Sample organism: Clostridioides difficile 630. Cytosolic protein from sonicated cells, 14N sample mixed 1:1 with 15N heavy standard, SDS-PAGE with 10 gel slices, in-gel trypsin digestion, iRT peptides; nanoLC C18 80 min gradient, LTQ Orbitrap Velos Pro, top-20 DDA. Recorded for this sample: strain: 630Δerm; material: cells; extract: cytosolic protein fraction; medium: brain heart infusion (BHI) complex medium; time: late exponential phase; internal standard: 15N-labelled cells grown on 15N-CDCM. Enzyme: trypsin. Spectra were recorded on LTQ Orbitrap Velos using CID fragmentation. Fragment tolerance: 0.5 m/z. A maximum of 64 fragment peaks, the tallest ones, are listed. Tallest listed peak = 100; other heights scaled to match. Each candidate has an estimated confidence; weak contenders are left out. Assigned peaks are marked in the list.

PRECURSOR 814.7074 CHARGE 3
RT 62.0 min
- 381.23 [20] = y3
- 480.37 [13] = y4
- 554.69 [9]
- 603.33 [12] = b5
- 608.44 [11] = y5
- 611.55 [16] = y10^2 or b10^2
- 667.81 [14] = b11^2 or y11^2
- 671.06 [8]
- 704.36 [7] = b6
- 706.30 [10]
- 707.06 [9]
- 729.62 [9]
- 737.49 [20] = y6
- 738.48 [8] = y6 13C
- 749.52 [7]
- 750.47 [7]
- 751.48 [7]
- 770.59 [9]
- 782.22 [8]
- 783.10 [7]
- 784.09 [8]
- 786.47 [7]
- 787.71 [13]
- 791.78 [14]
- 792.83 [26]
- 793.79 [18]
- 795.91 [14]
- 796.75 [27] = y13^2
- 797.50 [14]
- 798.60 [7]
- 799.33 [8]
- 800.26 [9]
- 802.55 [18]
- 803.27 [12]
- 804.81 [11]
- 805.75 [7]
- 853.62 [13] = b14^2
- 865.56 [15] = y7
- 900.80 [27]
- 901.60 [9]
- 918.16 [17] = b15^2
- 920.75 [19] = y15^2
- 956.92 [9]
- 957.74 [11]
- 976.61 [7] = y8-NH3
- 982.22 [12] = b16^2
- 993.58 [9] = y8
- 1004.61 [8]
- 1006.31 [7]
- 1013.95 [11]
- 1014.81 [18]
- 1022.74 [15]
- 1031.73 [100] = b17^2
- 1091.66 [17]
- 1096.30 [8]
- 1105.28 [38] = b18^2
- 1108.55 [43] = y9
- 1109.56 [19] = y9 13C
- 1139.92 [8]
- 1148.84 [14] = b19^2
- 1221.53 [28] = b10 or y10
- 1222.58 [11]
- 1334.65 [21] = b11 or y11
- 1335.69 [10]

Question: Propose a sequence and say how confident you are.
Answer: MENDLTM[Oxidation]QELLDQQEQVFSK
Estimated confidence: probable
Alternatives: M[Oxidation]ENDLTMQELLDQQEQVFSK - unlikely
Positional isomers that this scan does not fully resolve.

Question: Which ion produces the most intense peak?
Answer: m/z 1031.73 is labelled b17^2, which refers to the first 17 residues (MENDLTMQELLDQQEQV), charge 2+.

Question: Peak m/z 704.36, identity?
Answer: The m/z 704.36 peak is b6, meaning the first 6 residues (MENDLT), charge 1+.

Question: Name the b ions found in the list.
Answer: b5, b6, b14, b15, b16, b17, b18 and b19.

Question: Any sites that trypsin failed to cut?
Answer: No, none.